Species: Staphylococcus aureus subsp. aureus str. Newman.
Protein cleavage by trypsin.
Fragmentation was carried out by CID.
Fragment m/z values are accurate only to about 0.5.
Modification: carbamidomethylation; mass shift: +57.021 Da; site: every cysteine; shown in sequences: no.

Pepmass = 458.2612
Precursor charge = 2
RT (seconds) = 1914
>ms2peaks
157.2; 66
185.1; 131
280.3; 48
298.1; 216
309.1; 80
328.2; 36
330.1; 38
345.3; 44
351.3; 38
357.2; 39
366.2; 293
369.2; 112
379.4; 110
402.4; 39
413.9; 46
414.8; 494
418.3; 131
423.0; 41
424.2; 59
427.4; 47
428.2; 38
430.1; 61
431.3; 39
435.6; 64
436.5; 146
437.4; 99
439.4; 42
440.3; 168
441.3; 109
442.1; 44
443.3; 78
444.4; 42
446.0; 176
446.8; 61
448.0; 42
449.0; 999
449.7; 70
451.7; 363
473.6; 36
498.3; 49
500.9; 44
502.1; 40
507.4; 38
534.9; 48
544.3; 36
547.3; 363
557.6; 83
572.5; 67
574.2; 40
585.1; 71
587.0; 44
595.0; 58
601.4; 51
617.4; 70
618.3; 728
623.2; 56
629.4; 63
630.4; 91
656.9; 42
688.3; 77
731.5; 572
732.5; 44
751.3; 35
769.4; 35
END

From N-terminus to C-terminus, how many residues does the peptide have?
Residue count: 9.

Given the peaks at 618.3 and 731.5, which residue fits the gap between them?
Taking the difference yields 113.2, in agreement with leucine or isoleucine (L/I), residue mass 113.1.

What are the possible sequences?
SPLAESIAK (prob. 99%)

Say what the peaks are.
157.2 [a2]; 185.1 [b2]; 298.1 [b3]; 351.3 [b4-18]; 366.2 [y7^2]; 369.2 [b4]; 414.8 [y8^2]; 418.3 [y4]; 449.0 [precursor-18^2]; 498.3 [b5]; 547.3 [y5]; 618.3 [y6]; 731.5 [y7]; 732.5 [y7 isotope]; 751.3 [b8-18]; 769.4 [b8]

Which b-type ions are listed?
b2, b3, b4, b5 and b8.

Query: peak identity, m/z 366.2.
m/z 366.2 is identified as y7^2, representing the last 7 residues (LAESIAK), charge 2+.